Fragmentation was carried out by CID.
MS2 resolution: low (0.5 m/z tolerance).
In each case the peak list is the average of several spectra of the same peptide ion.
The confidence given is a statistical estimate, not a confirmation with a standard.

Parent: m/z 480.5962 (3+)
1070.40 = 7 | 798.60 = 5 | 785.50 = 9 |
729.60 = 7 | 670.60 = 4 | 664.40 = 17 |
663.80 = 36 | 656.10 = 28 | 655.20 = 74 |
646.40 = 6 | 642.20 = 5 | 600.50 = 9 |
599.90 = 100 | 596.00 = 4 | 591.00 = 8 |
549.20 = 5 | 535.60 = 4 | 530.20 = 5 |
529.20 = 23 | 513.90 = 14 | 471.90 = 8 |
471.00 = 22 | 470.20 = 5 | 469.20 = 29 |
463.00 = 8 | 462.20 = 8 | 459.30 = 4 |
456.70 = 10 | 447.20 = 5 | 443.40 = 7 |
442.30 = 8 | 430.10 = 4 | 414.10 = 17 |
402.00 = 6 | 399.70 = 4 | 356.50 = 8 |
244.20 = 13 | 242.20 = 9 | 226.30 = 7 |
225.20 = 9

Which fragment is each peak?
225.20 → b2-NH3 or b4-H2O²⁺
242.20 → b2
244.20 → y2
399.70 → b7²⁺
414.10 → y4
447.20 → b8-H2O²⁺
456.70 → b8²⁺
513.90 → b9²⁺
529.20 → y5
530.20 → y5 iso1
535.60 → y10²⁺
549.20 → b10²⁺
599.90 → y11²⁺
642.20 → y6
655.20 → y12-H2O²⁺ or y12-NH3²⁺
663.80 → y12²⁺
729.60 → y7
798.60 → b7
1070.40 → y10

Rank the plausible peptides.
{"IQKPEDSLDAVPK": "99%"}

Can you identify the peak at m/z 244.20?
m/z 244.20 is due to y2, that is, the last 2 residues (PK), charge 1+.

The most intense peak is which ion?
Ion y11²⁺ is the peak at m/z 599.90: the last 11 residues (KPEDSLDAVPK), charge 2+.

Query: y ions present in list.
y2, y4, y5, y6, y7, y10, y11 and y12.

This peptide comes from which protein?
Probable phosphatase SPAC513.02 (SPAC513.02, Q9UT63), residues 176 to 188.